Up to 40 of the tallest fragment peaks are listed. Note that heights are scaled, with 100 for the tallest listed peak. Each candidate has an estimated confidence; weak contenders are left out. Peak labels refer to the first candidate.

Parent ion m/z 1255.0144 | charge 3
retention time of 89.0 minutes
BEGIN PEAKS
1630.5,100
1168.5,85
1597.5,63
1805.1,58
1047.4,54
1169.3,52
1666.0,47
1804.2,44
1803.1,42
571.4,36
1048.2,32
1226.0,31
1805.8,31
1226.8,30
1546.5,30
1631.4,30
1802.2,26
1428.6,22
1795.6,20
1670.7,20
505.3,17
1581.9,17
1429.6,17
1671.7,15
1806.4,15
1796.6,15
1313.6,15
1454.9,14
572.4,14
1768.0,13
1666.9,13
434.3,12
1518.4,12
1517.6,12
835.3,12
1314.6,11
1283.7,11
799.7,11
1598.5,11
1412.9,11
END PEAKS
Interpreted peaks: 571.4 y5, 799.7 y15 2+, 835.3 y16 2+ +A, 1047.4 y20 2+, 1168.5 y22 2+ +LE, 1226.0 y23 2+ +D, 1283.7 y24 2+ +D, 1517.6 y28 2+, 434.3 b1 +[+304.2071]-E, 505.3 b2 +A, 1313.6 b10, 1428.6 b11 +D, 1670.7 b13 +LE, 1768.0 b14 +P, 572.4 y5 iso1, 1314.6 b10 iso1, 1671.7 b13 iso1
Peptide: [+304.2071]-EAPAGPLEEDDLEPLTLAPAPAPRPPQDLIGLR 0.90
PTMs: a TMTpro tag on the N-terminus | Share of listed intensity explained: 35% | Cleavages seen: 11 of 32

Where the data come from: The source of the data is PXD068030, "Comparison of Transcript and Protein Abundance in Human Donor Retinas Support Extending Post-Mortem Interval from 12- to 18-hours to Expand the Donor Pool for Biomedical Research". Sample organism: Homo sapiens. Sample conditions: material: retina (macular punch inferior to fovea); mixed in multiplex: post-mortem interval 12 h and 18 h, 7 donors; fraction: high pH fraction 21% acetonitrile. The digest was prepared with trypsin. Fragmentation by CID; spectra measured on Orbitrap Eclipse. Expect fragment mass errors of up to 0.5 m/z.